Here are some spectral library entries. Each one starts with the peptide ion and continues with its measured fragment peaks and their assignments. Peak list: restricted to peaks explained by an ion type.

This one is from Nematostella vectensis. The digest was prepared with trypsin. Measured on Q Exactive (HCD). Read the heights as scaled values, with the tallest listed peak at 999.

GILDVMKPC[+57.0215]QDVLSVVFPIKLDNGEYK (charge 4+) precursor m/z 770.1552
Mz=215.103 rel=98 ann=int. DV
Mz=229.118 rel=214 ann=int. LD
Mz=258.090 rel=60 ann=int. PC[+57.0215]
Mz=260.143 rel=295 ann=int. MK
Mz=282.180 rel=91 ann=int. VLS-H2O
Mz=284.197 rel=152 ann=b3
Mz=286.176 rel=94 ann=int. SVV
Mz=300.193 rel=60 ann=int. VLS
Mz=310.176 rel=349 ann=y2
Mz=328.186 rel=286 ann=int. LDV
Mz=339.237 rel=58 ann=int. PIK
Mz=346.143 rel=41 ann=int. DVM
Mz=357.214 rel=47 ann=int. KLD
Mz=386.147 rel=82 ann=int. PC[+57.0215]Q
Mz=399.220 rel=151 ann=b4
Mz=459.227 rel=59 ann=int. LDVM
Mz=470.298 rel=74 ann=a5
Mz=498.292 rel=119 ann=b5
Mz=501.175 rel=197 ann=int. PC[+57.0215]QD
Mz=588.817 rel=452 ann=y10(2+)
Mz=600.244 rel=138 ann=int. PC[+57.0215]QDV
Mz=610.282 rel=243 ann=y5
Mz=662.350 rel=386 ann=y11(2+)
Mz=711.884 rel=152 ann=y12(2+)
Mz=713.327 rel=170 ann=int. PC[+57.0215]QDVL
Mz=725.309 rel=116 ann=y6
Mz=774.399 rel=244 ann=y20(3+)
Mz=804.934 rel=342 ann=y14(2+)
Mz=817.099 rel=178 ann=y21(3+)
Mz=838.391 rel=206 ann=y7
Mz=860.779 rel=164 ann=y22(3+)
Mz=893.802 rel=163 ann=y23(3+)
Mz=911.010 rel=61 ann=y16(2+)
Mz=932.146 rel=343 ann=y24(3+)
Mz=966.488 rel=241 ann=y8
Mz=968.522 rel=91 ann=y17(2+)
Mz=969.843 rel=227 ann=y25(3+)
Mz=1014.518 rel=93 ann=b9
Mz=1032.552 rel=59 ann=y18(2+)
Mz=1079.572 rel=108 ann=y9
Mz=1112.578 rel=40 ann=y19(2+)
Mz=1152.093 rel=42 ann=y20-H2O(2+)
Mz=1152.586 rel=69 ann=y20-NH3(2+)
Mz=1159.603 rel=73 ann=y10-NH3
Mz=1161.095 rel=674 ann=y20(2+)
Mz=1176.625 rel=999 ann=y10
Mz=1225.148 rel=48 ann=y21(2+)
Mz=1257.605 rel=107 ann=b11
Mz=1323.694 rel=451 ann=y11
Mz=1422.764 rel=231 ann=y12
Mz=1521.834 rel=71 ann=y13
Mz=1608.860 rel=98 ann=y14
Mz=1721.959 rel=43 ann=y15
Probability: 0.99

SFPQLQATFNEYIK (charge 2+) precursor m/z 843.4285
Mz=120.081 rel=457 ann=immonium F
Mz=129.102 rel=881 ann=y1-H2O
Mz=130.086 rel=372 ann=y1-NH3
Mz=136.076 rel=352 ann=immonium Y
Mz=147.113 rel=550 ann=y1
Mz=207.113 rel=440 ann=a2
Mz=235.108 rel=106 ann=b2
Mz=260.196 rel=167 ann=y2
Mz=339.202 rel=451 ann=int. PQL
Mz=423.260 rel=148 ann=y3
Mz=442.208 rel=63 ann=b4-H2O
Mz=467.260 rel=285 ann=int. PQLQ
Mz=484.252 rel=139 ann=y8-H2O(2+)
Mz=573.304 rel=128 ann=b5
Mz=666.346 rel=144 ann=y5
Mz=717.862 rel=241 ann=y12-NH3(2+)
Mz=726.380 rel=999 ann=y12(2+)
Mz=813.411 rel=186 ann=y6
Mz=914.467 rel=397 ann=y7
Mz=985.494 rel=627 ann=y8
Mz=1113.557 rel=475 ann=y9
Mz=1226.638 rel=598 ann=y10
Mz=1451.758 rel=138 ann=y12
Probability: 0.99